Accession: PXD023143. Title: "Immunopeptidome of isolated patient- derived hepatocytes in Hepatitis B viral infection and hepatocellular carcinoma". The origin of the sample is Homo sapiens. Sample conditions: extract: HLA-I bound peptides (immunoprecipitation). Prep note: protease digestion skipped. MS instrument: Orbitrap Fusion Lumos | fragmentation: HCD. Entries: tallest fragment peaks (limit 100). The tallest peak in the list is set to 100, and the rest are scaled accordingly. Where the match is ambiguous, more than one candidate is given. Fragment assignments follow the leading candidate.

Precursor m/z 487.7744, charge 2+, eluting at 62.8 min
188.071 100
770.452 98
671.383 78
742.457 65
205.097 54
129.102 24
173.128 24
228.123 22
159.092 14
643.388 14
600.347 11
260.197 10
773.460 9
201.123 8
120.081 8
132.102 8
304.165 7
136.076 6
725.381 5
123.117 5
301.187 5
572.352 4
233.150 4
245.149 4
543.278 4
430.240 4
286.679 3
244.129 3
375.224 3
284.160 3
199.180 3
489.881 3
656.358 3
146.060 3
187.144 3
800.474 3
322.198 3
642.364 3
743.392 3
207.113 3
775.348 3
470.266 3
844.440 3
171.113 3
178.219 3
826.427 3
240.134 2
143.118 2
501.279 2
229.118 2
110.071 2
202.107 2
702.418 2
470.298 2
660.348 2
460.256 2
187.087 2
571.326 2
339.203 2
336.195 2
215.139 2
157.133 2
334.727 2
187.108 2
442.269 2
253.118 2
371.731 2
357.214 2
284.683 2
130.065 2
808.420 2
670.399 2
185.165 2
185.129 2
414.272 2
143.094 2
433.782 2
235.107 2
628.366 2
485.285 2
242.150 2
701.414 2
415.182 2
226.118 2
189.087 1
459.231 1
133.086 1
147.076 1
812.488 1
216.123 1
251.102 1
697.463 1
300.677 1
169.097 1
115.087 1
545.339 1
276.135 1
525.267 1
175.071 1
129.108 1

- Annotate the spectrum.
  205.10 -> y1, 304.17 -> y2, 701.41 -> y6, 800.47 -> y7, 175.07 -> b2, 430.24 -> b4, 501.28 -> b5, 600.35 -> b6, 300.68 -> b6(2+), 671.38 -> b7, 336.20 -> b7(2+), 770.45 -> b8, 187.09 -> y1-H2O, 207.11 -> b4-NH3(2+), 147.08 -> a2, 572.35 -> a6, 643.39 -> a7, 742.46 -> a8, 242.15 -> internal AVA, 159.09 -> imm(W)

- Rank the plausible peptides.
  SSVRAVAVW
Confidence: almost certain
Not ruled out: none close

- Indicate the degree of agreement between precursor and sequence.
  With a calculated m/z of 487.7745, the error comes to -0.3 ppm.

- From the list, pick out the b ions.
  b2, b4, b5, b6, b7 and b8.

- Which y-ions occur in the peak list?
  y1, y2, y6 and y7.